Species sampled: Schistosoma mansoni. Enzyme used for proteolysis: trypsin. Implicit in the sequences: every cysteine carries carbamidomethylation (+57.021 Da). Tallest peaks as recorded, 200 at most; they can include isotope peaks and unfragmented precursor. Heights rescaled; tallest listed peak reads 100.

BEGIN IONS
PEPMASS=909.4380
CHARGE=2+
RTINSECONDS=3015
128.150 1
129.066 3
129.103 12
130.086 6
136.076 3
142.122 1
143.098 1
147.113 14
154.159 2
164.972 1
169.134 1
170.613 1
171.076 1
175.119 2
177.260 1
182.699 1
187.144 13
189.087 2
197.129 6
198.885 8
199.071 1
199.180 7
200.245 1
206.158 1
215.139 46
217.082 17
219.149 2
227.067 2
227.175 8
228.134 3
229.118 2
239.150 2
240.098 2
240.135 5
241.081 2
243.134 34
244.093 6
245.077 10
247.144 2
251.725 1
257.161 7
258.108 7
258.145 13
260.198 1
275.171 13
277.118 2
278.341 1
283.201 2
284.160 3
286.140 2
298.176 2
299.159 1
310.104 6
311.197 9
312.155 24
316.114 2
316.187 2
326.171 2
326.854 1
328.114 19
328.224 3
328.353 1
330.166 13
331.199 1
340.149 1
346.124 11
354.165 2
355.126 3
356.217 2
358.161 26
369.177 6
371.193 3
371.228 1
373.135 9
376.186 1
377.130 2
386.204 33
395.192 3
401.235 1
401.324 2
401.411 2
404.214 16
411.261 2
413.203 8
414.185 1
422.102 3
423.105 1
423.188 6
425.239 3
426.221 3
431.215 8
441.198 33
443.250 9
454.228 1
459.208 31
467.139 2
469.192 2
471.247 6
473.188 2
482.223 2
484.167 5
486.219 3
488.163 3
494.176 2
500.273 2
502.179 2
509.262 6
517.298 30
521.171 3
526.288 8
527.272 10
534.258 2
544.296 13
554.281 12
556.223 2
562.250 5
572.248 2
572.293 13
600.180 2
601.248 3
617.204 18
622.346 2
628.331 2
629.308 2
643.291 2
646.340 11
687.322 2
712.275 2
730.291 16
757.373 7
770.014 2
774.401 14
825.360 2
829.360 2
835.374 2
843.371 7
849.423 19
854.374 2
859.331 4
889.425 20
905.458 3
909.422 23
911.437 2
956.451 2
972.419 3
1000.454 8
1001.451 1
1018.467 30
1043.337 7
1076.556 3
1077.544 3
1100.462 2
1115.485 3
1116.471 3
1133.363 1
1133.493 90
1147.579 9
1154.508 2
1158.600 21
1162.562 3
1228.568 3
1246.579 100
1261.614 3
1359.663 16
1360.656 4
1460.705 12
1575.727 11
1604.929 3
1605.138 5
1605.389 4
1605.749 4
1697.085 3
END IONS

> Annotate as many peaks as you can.
y1-H2O (129.103), y1-NH3 (130.086), y1 (147.113), internal DT-CO (189.087), internal DT-H2O (199.071), internal LL-CO (199.180), a2 (215.139), internal DT (217.082), internal ED-H2O (227.067), internal LL (227.175), internal LD (229.118), internal QE-H2O (240.098), b2 (243.134), internal DQ (244.093), internal ED (245.077), y2-H2O (257.161), internal QE (258.108), y2-NH3 (258.145), y2 (275.171), internal EDT-H2O (328.114), internal TLL (328.224), a3 (330.166), b3-H2O (340.149), internal EDT (346.124), internal EDQ-H2O (355.126), b3 (358.161), internal QEI (371.193), internal EDQ (373.135), y3-H2O (386.204), y3 (404.214), a4 (431.215), b4-H2O (441.198), internal DTLL (443.250), b4 (459.208), internal LLDE (471.247), internal LDED (473.188), internal DQEI (486.219), internal DEDQ (488.163), y4-NH3 (500.273), internal EDQE (502.179), y4 (517.298), a5 (544.296), b5-H2O (554.281), b5 (572.293), y5-H2O (628.331), y5-NH3 (629.308), y5 (646.340), y6-NH3 (757.373), y6 (774.401), y7 (889.425), b8-H2O (911.437), y8-H2O (1000.454), y8-H2O iso1 (1001.451), y8 (1018.467), y9-H2O (1115.485), y9-NH3 (1116.471), y9 (1133.493), y10-H2O (1228.568), y10 (1246.579), y11 (1359.663), y11 iso1 (1360.656), y12 (1460.705), y13 (1575.727)

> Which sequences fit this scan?
LEDTLLDEDQEIEQK, confident, 99%